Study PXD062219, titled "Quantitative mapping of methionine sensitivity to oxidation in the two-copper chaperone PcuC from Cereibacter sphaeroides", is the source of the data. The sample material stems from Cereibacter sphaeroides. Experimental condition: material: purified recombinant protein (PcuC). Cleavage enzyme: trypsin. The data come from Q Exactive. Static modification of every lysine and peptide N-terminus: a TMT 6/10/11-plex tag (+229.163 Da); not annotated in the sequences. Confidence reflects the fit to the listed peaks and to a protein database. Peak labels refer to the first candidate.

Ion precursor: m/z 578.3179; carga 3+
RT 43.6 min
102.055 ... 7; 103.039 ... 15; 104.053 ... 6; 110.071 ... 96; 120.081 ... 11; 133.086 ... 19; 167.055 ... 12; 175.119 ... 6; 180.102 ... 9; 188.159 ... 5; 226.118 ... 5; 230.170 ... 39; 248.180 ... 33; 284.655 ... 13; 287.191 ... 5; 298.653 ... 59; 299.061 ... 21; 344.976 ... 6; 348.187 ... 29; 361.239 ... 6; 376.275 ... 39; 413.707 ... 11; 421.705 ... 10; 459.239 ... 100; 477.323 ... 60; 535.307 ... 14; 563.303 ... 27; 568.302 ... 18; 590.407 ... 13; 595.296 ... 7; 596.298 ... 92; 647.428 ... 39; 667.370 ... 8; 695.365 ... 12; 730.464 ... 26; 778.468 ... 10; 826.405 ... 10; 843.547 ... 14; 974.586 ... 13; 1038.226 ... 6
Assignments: 376.28 y1 +K; 477.32 y2 +T; 590.41 y3 +L; 647.43 y4 +G; 778.47 y5 +M; 287.19 b1 +G; 459.24 b3 +GD; 596.30 b4 +H; 298.65 b4^2; 695.37 b5 +V; 348.19 b5^2; 421.71 b6^2 +M[Oxidation]; 974.59 y7-64; 568.30 a4; 667.37 a5; 104.05 Imm-M; 110.07 Imm-H; 230.17 intact tag
Best candidate: GGDHVM[Oxidation]LMGLTK
How sure: 0.60
Next best: GGDHVMLM[Oxidation]GLTK [0.30]
From protein: Copper chaperone PCu(A)C (RSP_2017, Q3J4W6) | Protein's organism: Cereibacter sphaeroides